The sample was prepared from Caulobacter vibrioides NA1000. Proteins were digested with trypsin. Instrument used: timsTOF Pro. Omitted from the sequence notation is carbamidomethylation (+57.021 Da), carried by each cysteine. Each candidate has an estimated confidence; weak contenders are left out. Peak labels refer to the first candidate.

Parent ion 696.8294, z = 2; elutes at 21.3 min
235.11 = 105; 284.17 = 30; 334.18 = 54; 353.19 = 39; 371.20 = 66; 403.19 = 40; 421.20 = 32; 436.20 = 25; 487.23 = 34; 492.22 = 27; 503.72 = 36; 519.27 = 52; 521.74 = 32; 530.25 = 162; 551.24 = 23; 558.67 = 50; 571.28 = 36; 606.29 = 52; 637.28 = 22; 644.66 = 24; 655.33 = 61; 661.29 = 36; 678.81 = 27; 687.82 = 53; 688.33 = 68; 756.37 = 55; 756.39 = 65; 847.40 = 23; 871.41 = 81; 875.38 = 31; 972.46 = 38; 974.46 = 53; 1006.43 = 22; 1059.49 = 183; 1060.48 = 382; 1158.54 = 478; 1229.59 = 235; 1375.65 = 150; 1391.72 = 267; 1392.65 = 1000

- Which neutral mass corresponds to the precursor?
  Take the m/z, subtract 1.00728, multiply what remains by 2, and you get 1391.644 Da.

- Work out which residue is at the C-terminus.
  K = lysine.

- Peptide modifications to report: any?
  No, none to report.

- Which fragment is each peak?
  235.11 [b2] | 284.17 [y2] | 334.18 [b3] | 353.19 [y3-H2O] | 371.20 [y3] | 421.20 [b4] | 436.20 [y7(2+)] | 521.74 [y9-NH3(2+)] | 530.25 [y9(2+)] | 571.28 [y10-NH3(2+)] | 606.29 [y11-H2O(2+)] | 637.28 [b6] | 655.33 [y5] | 687.82 [precursor-H2O(2+)] | 688.33 [precursor-NH3(2+)] | 756.37 [y6] | 847.40 [a8] | 871.41 [y7] | 875.38 [b8] | 972.46 [y8] | 1059.49 [y9] | 1158.54 [y10] | 1229.59 [y11] | 1392.65 [precursor]

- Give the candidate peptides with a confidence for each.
  YAVSTDTHFSHK [almost certain]

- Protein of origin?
  Alkyl hydroperoxide reductase C (CCNA_03012, A0A0H3CDP2), residues 69 to 80.

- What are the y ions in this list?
  y2, y3, y5, y6, y7, y8, y9, y10 and y11.

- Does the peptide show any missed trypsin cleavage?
  Zero missed sites.